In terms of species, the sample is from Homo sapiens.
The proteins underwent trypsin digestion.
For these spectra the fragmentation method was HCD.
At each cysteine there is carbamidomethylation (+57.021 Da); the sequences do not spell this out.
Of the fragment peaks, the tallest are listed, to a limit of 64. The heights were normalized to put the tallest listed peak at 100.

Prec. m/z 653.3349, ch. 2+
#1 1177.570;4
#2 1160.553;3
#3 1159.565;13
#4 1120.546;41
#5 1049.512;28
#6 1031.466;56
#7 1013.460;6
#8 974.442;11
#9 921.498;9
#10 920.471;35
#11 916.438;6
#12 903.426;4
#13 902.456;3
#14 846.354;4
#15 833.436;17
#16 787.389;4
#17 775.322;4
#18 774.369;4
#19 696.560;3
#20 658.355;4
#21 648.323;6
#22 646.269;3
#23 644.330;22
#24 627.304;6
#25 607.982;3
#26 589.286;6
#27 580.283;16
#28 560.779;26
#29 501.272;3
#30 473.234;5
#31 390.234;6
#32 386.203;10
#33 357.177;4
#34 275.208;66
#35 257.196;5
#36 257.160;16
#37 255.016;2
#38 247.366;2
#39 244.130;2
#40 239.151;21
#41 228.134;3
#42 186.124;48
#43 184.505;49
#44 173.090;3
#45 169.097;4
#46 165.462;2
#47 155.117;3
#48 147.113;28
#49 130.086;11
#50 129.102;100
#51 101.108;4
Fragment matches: 101.11 -> imm(K), 129.10 -> y1-H2O, 130.09 -> y1-NH3, 147.11 -> y1, 169.10 -> b2-NH3, 186.12 -> b2, 239.15 -> b3-H2O, 244.13 -> int(DK), 257.16 -> b3, 257.20 -> y2-H2O, 275.21 -> y2, 386.20 -> b4, 390.23 -> y3, 473.23 -> b5, 501.27 -> y4-H2O, 560.78 -> y10²⁺, 580.28 -> b11²⁺, 644.33 -> precursor-H2O²⁺, 648.32 -> y5, 658.36 -> b7, 787.39 -> b8, 833.44 -> y7, 902.46 -> y8-H2O, 916.44 -> b9, 920.47 -> y8, 1013.46 -> b10-H2O, 1031.47 -> b10, 1049.51 -> y9, 1120.55 -> y10, 1159.57 -> b11
Proposed peptides:
- GKAESGKEEDKK (secure)
Calculated mass: 1304.6572 Da
Mass error: -1.5 ppm
Share of listed intensity explained: 82%
Bonds covered: 9 of 11
Species: Homo sapiens
Observed mass: 1304.655 Da
Order taken from the database: G1-K2, G6-K7